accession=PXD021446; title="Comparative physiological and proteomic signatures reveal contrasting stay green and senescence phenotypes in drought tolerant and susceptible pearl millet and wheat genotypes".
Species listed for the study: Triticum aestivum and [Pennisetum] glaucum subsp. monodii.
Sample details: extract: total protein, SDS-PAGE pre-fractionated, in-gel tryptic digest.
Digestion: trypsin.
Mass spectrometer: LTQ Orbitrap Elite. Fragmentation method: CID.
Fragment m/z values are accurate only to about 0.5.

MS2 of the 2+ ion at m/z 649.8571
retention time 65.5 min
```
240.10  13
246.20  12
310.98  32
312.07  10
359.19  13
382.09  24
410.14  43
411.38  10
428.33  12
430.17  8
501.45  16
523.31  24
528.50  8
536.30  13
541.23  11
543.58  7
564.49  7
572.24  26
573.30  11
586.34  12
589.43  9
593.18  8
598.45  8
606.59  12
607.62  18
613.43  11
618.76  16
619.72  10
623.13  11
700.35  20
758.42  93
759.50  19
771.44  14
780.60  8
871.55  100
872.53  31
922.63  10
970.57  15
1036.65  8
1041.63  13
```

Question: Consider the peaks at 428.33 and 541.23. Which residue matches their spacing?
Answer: Gap: 112.90 | Match: leucine or isoleucine (L/I) | Residue mass: 113.08

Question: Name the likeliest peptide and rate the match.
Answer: EQAVIQEAAIAR (confidence 99%)

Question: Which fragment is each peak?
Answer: 240.10 -> b2-H2O; 246.20 -> y2; 359.19 -> y3; 410.14 -> b4-H2O; 428.33 -> b4; 430.17 -> y4; 501.45 -> y5; 523.31 -> b5-H2O; 541.23 -> b5; 758.42 -> y7; 759.50 -> y7+i; 871.55 -> y8; 872.53 -> y8+i; 970.57 -> y9; 1036.65 -> b10-NH3; 1041.63 -> y10

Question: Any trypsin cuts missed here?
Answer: The peptide contains none.

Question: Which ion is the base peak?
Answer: m/z 871.55, ion y8, the last 8 residues (IQEAAIAR), charge 1+.